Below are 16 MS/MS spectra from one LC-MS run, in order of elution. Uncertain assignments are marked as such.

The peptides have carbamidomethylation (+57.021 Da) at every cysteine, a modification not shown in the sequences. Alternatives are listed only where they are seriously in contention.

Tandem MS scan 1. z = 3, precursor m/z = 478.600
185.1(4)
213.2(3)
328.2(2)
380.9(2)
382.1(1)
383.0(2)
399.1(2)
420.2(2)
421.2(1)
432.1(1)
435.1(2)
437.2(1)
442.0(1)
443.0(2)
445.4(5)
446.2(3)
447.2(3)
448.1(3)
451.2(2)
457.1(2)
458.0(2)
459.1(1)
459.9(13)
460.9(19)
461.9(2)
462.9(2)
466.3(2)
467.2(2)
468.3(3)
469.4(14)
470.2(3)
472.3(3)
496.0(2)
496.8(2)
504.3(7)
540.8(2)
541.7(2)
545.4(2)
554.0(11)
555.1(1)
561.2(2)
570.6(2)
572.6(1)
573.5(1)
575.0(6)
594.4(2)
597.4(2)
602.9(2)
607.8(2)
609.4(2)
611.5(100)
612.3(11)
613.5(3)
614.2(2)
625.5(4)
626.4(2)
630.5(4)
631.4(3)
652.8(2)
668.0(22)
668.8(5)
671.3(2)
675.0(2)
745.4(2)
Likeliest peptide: VLDVNPEKVHQR 99%
Formula: C62H104N20O19
Share of listed intensity explained: 46%
Order taken from the database: N5-Q11
Ions assigned: {"185.1": "a2", "213.2": "b2", "504.3": "y8^2", "554.0": "y9^2", "611.5": "y10^2", "630.5": "b11^2", "668.0": "y11^2"}

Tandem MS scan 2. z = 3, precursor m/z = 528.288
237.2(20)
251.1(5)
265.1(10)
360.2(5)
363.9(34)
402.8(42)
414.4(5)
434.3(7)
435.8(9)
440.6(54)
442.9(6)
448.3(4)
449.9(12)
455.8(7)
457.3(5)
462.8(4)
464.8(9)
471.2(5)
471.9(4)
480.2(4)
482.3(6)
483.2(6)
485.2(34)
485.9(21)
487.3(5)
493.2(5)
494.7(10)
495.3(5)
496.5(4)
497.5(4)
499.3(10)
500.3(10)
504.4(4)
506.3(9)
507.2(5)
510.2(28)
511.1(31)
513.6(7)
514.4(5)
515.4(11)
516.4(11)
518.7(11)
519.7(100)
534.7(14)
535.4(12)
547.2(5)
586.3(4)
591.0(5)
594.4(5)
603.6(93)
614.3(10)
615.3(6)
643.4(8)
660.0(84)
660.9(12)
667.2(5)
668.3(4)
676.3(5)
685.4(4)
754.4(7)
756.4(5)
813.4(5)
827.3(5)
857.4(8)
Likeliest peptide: TYLHVAGDNLPARR 99%
Formula: C69H111N23O20
Share of listed intensity explained: 51%
Order taken from the database: G7-D8, N9-L10, P11-R14
Ions assigned: {"237.2": "a2", "265.1": "b2", "360.2": "b3-18", "363.9": "y6^2", "402.8": "y11^3", "440.6": "y12^3", "449.9": "y8^2", "485.2": "y9^2", "494.7": "y13^3", "499.3": "y4", "515.4": "b4", "534.7": "y10^2", "603.6": "y11^2", "614.3": "b5", "660.0": "y12^2", "685.4": "b6", "857.4": "b8"}

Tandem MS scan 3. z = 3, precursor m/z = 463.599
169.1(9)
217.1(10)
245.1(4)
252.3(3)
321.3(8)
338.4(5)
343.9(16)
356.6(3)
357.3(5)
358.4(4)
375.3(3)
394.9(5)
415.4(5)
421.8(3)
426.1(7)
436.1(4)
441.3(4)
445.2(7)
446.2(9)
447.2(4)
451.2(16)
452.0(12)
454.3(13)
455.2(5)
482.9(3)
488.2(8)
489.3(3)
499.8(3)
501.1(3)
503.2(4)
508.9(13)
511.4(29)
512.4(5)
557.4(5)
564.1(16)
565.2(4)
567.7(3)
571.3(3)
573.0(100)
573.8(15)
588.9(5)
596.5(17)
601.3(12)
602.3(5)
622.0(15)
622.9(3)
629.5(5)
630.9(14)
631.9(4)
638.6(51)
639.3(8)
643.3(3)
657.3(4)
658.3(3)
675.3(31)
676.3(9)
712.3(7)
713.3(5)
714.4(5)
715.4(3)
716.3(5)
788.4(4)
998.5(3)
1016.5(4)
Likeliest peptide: LMKDILGDKVEK 99%
Formula: C61H109N15O19S
Share of listed intensity explained: 53%
Order taken from the database: G7-D8
Ions assigned: {"217.1": "a2", "245.1": "b2", "338.4": "y6^2", "375.3": "y3", "394.9": "y7^2", "451.2": "y8^2", "488.2": "b4", "489.3": "b4 isotope", "503.2": "y4", "508.9": "y9^2", "557.4": "b10^2", "564.1": "y10-18^2", "573.0": "y10^2", "601.3": "b5", "602.3": "b5 isotope", "622.0": "b11^2", "638.6": "y11^2", "675.3": "y6", "676.3": "y6 isotope", "788.4": "y7", "1016.5": "y9"}

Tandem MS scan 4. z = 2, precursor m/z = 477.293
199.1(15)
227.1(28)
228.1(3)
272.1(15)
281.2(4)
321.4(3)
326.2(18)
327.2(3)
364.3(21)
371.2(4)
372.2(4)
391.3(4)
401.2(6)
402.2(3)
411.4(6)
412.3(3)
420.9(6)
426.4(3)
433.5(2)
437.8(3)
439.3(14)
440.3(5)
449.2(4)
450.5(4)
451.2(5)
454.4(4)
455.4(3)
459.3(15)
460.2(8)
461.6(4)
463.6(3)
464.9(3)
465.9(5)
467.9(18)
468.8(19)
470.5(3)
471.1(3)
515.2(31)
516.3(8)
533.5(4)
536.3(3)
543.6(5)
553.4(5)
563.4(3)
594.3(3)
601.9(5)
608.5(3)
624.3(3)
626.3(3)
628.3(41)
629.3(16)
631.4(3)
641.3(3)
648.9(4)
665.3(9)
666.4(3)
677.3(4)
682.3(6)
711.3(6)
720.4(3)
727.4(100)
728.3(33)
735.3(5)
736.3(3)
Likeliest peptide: LLVLNEPR 99%
Formula: C43H76N12O12
Share of listed intensity explained: 64%
Order taken from the database: P7-R8
Ions assigned: {"199.1": "a2", "227.1": "b2", "272.1": "y2", "326.2": "b3", "364.3": "y6^2", "401.2": "y3", "439.3": "b4", "440.3": "b4 isotope", "515.2": "y4", "516.3": "y4 isotope", "536.3": "b5-17", "553.4": "b5", "628.3": "y5", "629.3": "y5 isotope", "665.3": "b6-17", "666.4": "b6-17 isotope", "682.3": "b6", "727.4": "y6", "728.3": "y6 isotope"}

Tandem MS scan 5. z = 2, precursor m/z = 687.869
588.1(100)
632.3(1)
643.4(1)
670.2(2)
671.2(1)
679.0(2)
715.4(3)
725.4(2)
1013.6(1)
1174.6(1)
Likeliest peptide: SIPPEAATVFNTK 60%
Ions assigned: {"588.1": "y11^2", "679.0": "precursor-18^2", "1013.6": "b10"}

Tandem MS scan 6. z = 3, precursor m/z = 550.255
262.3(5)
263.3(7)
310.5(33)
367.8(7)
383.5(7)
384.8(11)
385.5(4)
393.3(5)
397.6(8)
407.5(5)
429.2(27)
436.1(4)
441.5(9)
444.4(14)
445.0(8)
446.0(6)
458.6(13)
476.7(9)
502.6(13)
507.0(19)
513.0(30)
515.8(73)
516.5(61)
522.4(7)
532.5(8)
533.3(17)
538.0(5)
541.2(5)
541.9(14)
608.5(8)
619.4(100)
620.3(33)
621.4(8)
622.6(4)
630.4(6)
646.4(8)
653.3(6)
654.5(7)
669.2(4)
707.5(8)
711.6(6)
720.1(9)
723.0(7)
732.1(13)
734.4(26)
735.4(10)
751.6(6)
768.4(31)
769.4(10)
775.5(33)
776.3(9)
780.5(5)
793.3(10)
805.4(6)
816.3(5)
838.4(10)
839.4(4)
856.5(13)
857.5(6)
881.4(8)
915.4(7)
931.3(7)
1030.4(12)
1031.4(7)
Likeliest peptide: VSEHEADFDPDFLK 99%
Formula: C74H105N17O26
Share of listed intensity explained: 54%
Order taken from the database: E3-A6, F12-K14
Ions assigned: {"310.5": "y5^2", "367.8": "y6^2", "384.8": "b7^2", "407.5": "y3", "441.5": "y7^2", "458.6": "b8^2", "507.0": "b9-18^2", "515.8": "b9^2", "522.4": "y4", "619.4": "y5", "620.3": "y5 isotope", "653.3": "b6", "732.1": "y12^2", "734.4": "y6", "735.4": "y6 isotope", "768.4": "b7", "769.4": "b7 isotope", "775.5": "y13^2", "881.4": "y7", "915.4": "b8", "1030.4": "b9", "1031.4": "b9 isotope"}

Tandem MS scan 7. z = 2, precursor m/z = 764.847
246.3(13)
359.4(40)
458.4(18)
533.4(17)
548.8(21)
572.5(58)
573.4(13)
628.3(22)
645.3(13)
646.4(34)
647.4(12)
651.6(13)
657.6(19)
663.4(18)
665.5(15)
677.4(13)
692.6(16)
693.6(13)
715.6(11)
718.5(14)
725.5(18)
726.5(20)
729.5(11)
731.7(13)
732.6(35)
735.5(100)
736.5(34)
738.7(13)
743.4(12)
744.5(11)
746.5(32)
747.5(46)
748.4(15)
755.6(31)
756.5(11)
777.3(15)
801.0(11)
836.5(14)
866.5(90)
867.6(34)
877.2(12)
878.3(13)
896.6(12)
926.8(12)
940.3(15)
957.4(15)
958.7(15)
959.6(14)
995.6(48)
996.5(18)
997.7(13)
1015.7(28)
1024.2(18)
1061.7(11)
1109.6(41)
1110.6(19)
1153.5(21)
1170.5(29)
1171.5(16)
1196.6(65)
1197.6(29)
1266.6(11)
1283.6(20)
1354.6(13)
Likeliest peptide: SGGMSNEMYNVLAR 99%
Formula: C62H101N19O22S2
Share of listed intensity explained: 57%
Order taken from the database: S1-M4
Ions assigned: {"246.3": "y2", "359.4": "y3", "458.4": "y4", "572.5": "y5", "573.4": "y5 isotope", "645.3": "b7-18", "663.4": "b7", "735.5": "y6", "736.5": "y6 isotope", "755.6": "precursor-18^2", "777.3": "b8-17", "866.5": "y7", "867.6": "y7 isotope", "940.3": "b9-17", "957.4": "b9", "995.6": "y8", "996.5": "y8 isotope", "1109.6": "y9", "1110.6": "y9 isotope", "1153.5": "b11-17", "1170.5": "b11", "1171.5": "b11 isotope", "1196.6": "y10", "1197.6": "y10 isotope", "1266.6": "b12-17", "1283.6": "b12", "1354.6": "b13"}

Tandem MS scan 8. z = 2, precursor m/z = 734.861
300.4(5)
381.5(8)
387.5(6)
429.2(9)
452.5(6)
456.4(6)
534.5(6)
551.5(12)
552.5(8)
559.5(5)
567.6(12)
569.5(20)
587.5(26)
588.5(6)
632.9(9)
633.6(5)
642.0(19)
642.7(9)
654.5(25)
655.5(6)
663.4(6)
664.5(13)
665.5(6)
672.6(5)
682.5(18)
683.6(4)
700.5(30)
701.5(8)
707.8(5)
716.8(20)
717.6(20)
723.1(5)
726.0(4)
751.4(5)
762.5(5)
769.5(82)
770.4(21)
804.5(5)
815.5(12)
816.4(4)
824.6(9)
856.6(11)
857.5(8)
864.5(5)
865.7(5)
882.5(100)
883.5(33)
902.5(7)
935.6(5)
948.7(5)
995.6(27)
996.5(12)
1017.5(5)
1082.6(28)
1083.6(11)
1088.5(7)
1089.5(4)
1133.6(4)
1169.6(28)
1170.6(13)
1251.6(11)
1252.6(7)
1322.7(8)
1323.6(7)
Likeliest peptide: GELSSLLDSDAYAK 99%
Formula: C63H101N15O25
Share of listed intensity explained: 79%
Order taken from the database: G1-E2
Ions assigned: {"300.4": "b3", "381.5": "y3", "387.5": "b4", "452.5": "y4", "456.4": "b5-18", "559.5": "a6", "567.6": "y5", "569.5": "b6-18", "587.5": "b6", "588.5": "b6 isotope", "632.9": "y12-18^2", "642.0": "y12^2", "654.5": "y6", "655.5": "y6 isotope", "672.6": "a7", "682.5": "b7-18", "683.6": "b7-18 isotope", "700.5": "b7", "701.5": "b7 isotope", "726.0": "precursor-18^2", "751.4": "y7-18", "769.5": "y7", "770.4": "y7 isotope", "815.5": "b8", "816.4": "b8 isotope", "864.5": "y8-18", "882.5": "y8", "883.5": "y8 isotope", "902.5": "b9", "995.6": "y9", "996.5": "y9 isotope", "1017.5": "b10", "1082.6": "y10", "1083.6": "y10 isotope", "1088.5": "b11", "1089.5": "b11 isotope", "1169.6": "y11", "1170.6": "y11 isotope", "1251.6": "b12", "1252.6": "b12 isotope", "1322.7": "b13", "1323.6": "b13 isotope"}

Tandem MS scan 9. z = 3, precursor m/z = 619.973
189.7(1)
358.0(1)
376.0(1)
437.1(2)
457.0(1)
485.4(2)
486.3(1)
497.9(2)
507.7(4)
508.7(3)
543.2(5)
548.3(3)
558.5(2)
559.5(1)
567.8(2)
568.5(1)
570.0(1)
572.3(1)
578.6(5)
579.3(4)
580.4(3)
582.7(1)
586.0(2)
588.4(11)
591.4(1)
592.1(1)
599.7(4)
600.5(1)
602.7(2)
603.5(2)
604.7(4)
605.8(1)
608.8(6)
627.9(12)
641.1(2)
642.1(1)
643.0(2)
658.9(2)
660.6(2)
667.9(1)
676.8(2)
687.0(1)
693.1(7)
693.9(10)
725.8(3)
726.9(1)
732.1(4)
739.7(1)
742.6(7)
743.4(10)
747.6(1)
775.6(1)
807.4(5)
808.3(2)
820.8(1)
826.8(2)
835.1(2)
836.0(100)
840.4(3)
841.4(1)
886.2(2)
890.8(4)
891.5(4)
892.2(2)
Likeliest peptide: STGEVMGIDKDFAAAFAK 90%
Formula: C82H128N20O27S
Share of listed intensity explained: 13%
Order taken from the database: S1-G3, M6-D9, K10-D11, A14-K18
Ions assigned: {"507.7": "y5", "578.6": "y6", "693.1": "y13^2", "725.8": "y7", "726.9": "y7 isotope", "742.6": "y14^2", "807.4": "y15^2", "890.8": "b9"}

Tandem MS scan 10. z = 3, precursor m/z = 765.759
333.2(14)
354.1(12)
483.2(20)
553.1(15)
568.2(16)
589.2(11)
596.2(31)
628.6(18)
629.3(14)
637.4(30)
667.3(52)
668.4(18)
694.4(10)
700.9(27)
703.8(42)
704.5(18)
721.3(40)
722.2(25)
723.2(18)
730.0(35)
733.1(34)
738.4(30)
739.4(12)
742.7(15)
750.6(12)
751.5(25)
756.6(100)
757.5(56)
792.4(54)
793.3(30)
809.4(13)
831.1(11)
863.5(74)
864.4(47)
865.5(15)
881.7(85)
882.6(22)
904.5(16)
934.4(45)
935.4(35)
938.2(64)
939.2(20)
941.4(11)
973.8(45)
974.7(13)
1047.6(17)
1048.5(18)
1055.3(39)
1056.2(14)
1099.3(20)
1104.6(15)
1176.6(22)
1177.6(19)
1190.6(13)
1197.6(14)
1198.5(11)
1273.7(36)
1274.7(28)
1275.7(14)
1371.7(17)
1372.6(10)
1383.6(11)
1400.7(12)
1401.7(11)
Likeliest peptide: VSYAITTDKLDALYQQLKPK 90%
Formula: C105H171N25O32
Share of listed intensity explained: 20%
Order taken from the database: T7-L13, Y14-K20
Ions assigned: {"703.8": "y18^3", "733.1": "y19^3", "831.1": "y14^2", "881.7": "y15^2", "904.5": "y7", "938.2": "y16^2", "973.8": "y17^2", "1055.3": "y18^2"}

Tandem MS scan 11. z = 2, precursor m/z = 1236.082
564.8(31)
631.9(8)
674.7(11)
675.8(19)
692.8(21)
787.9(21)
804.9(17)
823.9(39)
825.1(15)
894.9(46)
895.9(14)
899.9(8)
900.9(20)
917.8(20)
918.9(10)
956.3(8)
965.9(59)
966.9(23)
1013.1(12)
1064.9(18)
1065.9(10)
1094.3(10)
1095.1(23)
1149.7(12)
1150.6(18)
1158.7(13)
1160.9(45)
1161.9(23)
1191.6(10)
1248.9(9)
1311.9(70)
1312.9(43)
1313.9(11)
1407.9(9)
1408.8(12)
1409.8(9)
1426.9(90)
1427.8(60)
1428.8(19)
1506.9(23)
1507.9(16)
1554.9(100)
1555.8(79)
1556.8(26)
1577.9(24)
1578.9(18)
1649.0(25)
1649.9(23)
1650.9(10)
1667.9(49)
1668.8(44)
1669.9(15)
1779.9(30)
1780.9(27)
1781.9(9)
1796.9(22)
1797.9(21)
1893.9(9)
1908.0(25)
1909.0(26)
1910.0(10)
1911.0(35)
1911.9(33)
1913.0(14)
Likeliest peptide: GVQYLNEIKDSCVAAMQWACK 99%
Formula: C106H167N29O33S3
Share of listed intensity explained: 71%
Order taken from the database: G1-Q3, Y4-L5, S11-C12, W18-K21
Ions assigned: {"917.8": "b8", "918.9": "b8 isotope", "956.3": "y16^2", "965.9": "y8", "966.9": "y8 isotope", "1064.9": "y9", "1065.9": "y9 isotope", "1094.3": "y18^2", "1160.9": "b10", "1161.9": "b10 isotope", "1311.9": "y11", "1312.9": "y11 isotope", "1407.9": "b12", "1408.8": "y12-18", "1409.8": "y12-18 isotope", "1426.9": "y12", "1427.8": "y12 isotope", "1506.9": "b13", "1507.9": "b13 isotope", "1554.9": "y13", "1555.8": "y13 isotope", "1577.9": "b14", "1578.9": "b14 isotope", "1649.0": "b15", "1649.9": "b15 isotope", "1667.9": "y14", "1668.8": "y14 isotope", "1779.9": "b16", "1780.9": "b16 isotope", "1796.9": "y15", "1797.9": "y15 isotope", "1893.9": "y16-17", "1908.0": "b17", "1909.0": "b17 isotope", "1911.0": "y16", "1911.9": "y16 isotope"}

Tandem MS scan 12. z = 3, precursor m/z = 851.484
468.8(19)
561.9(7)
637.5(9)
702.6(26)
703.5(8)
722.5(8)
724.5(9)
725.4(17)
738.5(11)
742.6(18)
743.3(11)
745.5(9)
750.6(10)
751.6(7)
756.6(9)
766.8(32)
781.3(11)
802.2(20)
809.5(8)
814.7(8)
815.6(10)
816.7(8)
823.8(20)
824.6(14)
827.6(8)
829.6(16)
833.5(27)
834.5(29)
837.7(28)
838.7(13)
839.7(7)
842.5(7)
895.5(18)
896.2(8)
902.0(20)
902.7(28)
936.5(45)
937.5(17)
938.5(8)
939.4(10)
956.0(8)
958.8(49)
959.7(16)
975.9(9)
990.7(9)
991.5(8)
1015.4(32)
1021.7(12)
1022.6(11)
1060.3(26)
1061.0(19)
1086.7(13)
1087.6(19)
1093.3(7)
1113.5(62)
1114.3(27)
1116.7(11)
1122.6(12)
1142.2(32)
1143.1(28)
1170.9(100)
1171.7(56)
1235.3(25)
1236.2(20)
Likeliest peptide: LVDPVLLEAAKPQELSNALYALGK 90%
Formula: C117H194N28O35
Share of listed intensity explained: 38%
Order taken from the database: L1-V2, P4-V5, P12-L15, S16-K24
Ions assigned: {"637.5": "b6", "702.6": "y13^2", "750.6": "b7", "766.8": "y14^2", "802.2": "y15^2", "837.7": "y16^2", "902.0": "y17^2", "936.5": "y9", "937.5": "y9 isotope", "958.8": "y18^2", "1015.4": "y19^2", "1021.7": "b10", "1113.5": "y21^2", "1170.9": "y22^2"}

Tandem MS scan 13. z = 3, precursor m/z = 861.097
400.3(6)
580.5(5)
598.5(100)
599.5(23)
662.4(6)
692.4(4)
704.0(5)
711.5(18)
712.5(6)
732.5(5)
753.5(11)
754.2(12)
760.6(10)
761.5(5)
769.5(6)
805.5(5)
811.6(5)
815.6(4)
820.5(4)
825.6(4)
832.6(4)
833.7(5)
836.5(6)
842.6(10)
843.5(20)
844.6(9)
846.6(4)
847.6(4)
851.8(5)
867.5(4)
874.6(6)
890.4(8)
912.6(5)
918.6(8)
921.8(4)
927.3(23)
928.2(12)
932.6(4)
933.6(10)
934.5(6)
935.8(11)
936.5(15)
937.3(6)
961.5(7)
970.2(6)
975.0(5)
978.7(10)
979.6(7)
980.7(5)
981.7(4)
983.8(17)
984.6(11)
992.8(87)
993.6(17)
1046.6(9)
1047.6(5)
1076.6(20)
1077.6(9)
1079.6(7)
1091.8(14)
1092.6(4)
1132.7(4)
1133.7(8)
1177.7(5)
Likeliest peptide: WVDKIYQLMDNVDSYIPTPQR 99%
Formula: C117H177N29O35S
Share of listed intensity explained: 52%
Order taken from the database: W1-Y6, D10-N11, P17-T18, P19-R21
Ions assigned: {"400.3": "y3", "598.5": "y5", "599.5": "y5 isotope", "704.0": "b11^2", "711.5": "y6", "712.5": "y6 isotope", "753.5": "b12^2", "805.5": "b6", "874.6": "y7", "933.6": "b7", "934.5": "b7 isotope", "935.8": "b15^2", "961.5": "y8", "992.8": "b16^2", "1046.6": "b8", "1047.6": "b8 isotope", "1076.6": "y9", "1077.6": "y9 isotope", "1091.8": "b18^2", "1177.7": "b9"}

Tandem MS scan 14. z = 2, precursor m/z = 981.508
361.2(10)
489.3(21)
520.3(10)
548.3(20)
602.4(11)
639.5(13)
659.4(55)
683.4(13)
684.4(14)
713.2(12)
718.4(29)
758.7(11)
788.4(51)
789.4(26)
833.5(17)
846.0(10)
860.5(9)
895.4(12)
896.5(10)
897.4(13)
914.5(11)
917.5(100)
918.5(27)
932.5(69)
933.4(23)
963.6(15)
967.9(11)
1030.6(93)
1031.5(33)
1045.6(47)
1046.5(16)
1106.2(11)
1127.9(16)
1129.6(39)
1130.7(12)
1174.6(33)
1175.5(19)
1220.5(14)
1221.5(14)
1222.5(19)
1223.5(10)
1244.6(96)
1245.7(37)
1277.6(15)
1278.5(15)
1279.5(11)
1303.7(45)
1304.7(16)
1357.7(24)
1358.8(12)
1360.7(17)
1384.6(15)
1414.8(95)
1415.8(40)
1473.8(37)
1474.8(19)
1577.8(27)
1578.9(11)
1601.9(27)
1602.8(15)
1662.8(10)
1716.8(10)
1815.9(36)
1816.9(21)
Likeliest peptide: AAELYGLDVLEEGIQDVK 99%
Formula: C87H140N20O31
Share of listed intensity explained: 83%
Order taken from the database: A1-E3
Ions assigned: {"361.2": "y3", "489.3": "y4", "520.3": "a5", "548.3": "b5", "602.4": "y5", "659.4": "y6", "718.4": "b7", "788.4": "y7", "789.4": "y7 isotope", "833.5": "b8", "846.0": "y15^2", "914.5": "b9-18", "917.5": "y8", "918.5": "y8 isotope", "932.5": "b9", "933.4": "b9 isotope", "1030.6": "y9", "1031.5": "y9 isotope", "1045.6": "b10", "1046.5": "b10 isotope", "1129.6": "y10", "1130.7": "y10 isotope", "1174.6": "b11", "1175.5": "b11 isotope", "1244.6": "y11", "1245.7": "y11 isotope", "1303.7": "b12", "1304.7": "b12 isotope", "1357.7": "y12", "1358.8": "y12 isotope", "1360.7": "b13", "1414.8": "y13", "1415.8": "y13 isotope", "1473.8": "b14", "1474.8": "b14 isotope", "1577.8": "y14", "1578.9": "y14 isotope", "1601.9": "b15", "1602.8": "b15 isotope", "1716.8": "b16", "1815.9": "b17", "1816.9": "b17 isotope"}

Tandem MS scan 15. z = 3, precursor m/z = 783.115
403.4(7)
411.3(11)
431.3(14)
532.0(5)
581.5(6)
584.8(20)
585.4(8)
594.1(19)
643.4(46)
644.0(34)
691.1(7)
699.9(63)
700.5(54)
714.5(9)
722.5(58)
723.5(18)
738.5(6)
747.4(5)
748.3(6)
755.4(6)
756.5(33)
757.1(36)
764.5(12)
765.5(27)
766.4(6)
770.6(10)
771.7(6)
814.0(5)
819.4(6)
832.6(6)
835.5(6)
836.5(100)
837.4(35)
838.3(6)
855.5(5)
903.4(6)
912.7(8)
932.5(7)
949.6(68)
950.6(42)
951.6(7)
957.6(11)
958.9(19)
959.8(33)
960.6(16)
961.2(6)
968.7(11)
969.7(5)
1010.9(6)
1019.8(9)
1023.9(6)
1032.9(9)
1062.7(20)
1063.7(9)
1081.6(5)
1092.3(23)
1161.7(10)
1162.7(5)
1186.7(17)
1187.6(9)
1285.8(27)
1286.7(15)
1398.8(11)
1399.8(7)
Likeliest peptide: LGLFPSVTAAGTAVLLNPTLTYK 90%
Formula: C110H179N25O31
Share of listed intensity explained: 70%
Order taken from the database: L1-L3, P5-V7, T8-A10, G11-A13, P18-T19, Y22-K23
Ions assigned: {"403.4": "a4", "411.3": "y3", "431.3": "b4", "532.0": "y9^2", "581.5": "y10^2", "584.8": "b13-18^2", "594.1": "b13^2", "643.4": "b14^2", "691.1": "b15-18^2", "699.9": "b15^2", "714.5": "b7", "722.5": "y6", "723.5": "y6 isotope", "747.4": "b16-18^2", "756.5": "b16^2", "819.4": "y7-17", "836.5": "y7", "837.4": "y7 isotope", "912.7": "b19^2", "932.5": "y8-17", "949.6": "y8", "950.6": "y8 isotope", "957.6": "b10", "958.9": "y19^2", "1019.8": "b21^2", "1032.9": "y20^2", "1062.7": "y9", "1063.7": "y9 isotope", "1092.3": "b22-18^2", "1161.7": "y10", "1162.7": "y10 isotope", "1186.7": "b13", "1187.6": "b13 isotope", "1285.8": "b14", "1286.7": "b14 isotope", "1398.8": "b15", "1399.8": "b15 isotope"}

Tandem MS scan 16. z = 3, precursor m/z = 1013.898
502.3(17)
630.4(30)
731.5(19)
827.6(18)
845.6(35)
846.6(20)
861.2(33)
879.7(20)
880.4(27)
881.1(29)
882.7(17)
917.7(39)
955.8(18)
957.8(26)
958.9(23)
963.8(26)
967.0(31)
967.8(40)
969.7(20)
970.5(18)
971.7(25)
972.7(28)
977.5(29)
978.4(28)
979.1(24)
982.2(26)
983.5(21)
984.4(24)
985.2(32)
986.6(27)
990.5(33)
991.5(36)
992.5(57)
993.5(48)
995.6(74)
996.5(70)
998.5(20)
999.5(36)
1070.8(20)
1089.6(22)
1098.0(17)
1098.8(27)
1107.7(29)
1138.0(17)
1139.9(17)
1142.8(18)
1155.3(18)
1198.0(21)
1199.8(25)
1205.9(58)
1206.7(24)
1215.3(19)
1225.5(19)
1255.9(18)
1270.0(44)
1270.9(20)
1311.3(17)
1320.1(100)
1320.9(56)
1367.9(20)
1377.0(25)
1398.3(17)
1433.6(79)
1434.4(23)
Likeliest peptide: VAFATEKPALIYSSIELVVYNTGATLIR 90%
Formula: C141H227N33O41
Share of listed intensity explained: 35%
Order taken from the database: V1-E16, V19-Y20, G23-A24, T25-L26
Ions assigned: {"502.3": "y4", "630.4": "y6", "731.5": "y7", "827.6": "y8-18 or b8-17", "845.6": "y8", "846.6": "y8 isotope", "861.2": "b16^2", "917.7": "b17^2", "967.0": "b18^2", "1107.7": "y10", "1155.3": "b21^2", "1205.9": "b22^2", "1270.0": "b24^2", "1320.1": "y12", "1320.9": "y12 isotope", "1367.9": "b26-18^2", "1377.0": "b26^2", "1433.6": "b27^2"}

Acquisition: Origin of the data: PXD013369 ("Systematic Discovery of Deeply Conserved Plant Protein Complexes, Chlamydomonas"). Origin (species): Chlamydomonas reinhardtii. Co-fractionation mass spectrometry (CF-MS) of Chlamydomonas reinhardtii native protein extracts, used to find conserved plant protein complexes. Whole-organism extract of strain UTEX 90 was separated by size exclusion and by ion exchange chromatography. An attempted nuclear extract of the cell-wall-less strain UTEX 2337 was separated by size exclusion. Each fraction was analysed by LC-MS/MS. Recorded for this sample: run type: fraction series; material: whole cells; fraction: 50. Proteins were proteolysed with trypsin. MS/MS fragmentation: CID. MS2 resolution: low (0.5 m/z tolerance).